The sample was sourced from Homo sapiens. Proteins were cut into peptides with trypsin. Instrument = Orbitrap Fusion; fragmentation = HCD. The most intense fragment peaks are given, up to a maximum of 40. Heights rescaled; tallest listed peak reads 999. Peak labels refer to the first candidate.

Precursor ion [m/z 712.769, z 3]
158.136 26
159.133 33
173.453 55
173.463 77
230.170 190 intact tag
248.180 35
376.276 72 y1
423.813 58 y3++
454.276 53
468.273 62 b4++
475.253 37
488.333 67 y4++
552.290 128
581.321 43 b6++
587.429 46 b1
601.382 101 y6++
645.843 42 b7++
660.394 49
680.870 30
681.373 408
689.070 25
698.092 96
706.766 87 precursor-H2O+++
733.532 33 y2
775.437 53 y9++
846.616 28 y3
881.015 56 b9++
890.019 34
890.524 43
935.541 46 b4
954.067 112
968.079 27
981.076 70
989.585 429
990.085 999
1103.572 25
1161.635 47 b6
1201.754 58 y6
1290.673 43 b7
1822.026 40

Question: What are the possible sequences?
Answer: {"(+229.16)-K(+229.16)C(+57.02)STPEEIK(+229.16)K(+229.16)": "very high, 99%"}